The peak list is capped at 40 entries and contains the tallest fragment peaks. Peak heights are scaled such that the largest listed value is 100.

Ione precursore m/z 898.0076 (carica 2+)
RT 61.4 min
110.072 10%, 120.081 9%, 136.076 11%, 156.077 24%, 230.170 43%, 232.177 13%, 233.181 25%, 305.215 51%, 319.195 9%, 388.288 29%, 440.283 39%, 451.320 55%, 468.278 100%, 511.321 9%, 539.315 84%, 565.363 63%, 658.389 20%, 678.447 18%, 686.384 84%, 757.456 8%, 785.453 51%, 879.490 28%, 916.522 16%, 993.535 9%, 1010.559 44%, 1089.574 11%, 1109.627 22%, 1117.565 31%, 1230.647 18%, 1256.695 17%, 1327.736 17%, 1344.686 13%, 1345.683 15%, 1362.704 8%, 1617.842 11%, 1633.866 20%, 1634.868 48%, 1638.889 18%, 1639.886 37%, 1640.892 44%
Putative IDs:
1) (+304.21)-YAFVNW(+31.99)INK(+304.21)	90%
Formula: C73[13C]14H129N15[15N]4O21; Precursor error: +2.5 ppm; Intensity explained: 70%; Precursor neutral mass: 1794.001 Da
Annotation: 120.081 is imm. F; 136.076 is imm. Y; 305.215 is whole tag; 440.283 is a1; 451.320 is y1; 468.278 is b1; 511.321 is a2; 539.315 is b2; 565.363 is y2; 658.389 is a3; 678.447 is y3; 686.384 is b3; 757.456 is a4; 785.453 is b4; 879.490 is y4-NH3; 993.535 is y5-NH3; 1010.559 is y5; 1089.574 is a6; 1109.627 is y6; 1117.565 is b6; 1230.647 is b7; 1256.695 is y7; 1327.736 is y8; 1344.686 is b8; 1345.683 is b8 isotope

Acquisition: This sample is of Homo sapiens origin. Cells heated 3 min at 8 temperatures (41–63 °C), freeze-thaw lysis, soluble fraction digested with Lys-C/trypsin, TMTpro 16-plex labeled (two cell lines per set), HiRIEF fractionation (pI 3-10), nanoLC C18 on Q Exactive HF, DDA top5 HCD. Recorded for this sample: material: cells; health: childhood B cell precursor acute lymphoblastic leukemia; extract: soluble protein after heat treatment; fraction: 55. Digestion of the proteins employed trypsin. Spectra were acquired by HCD fragmentation; the instrument was Q Exactive HF.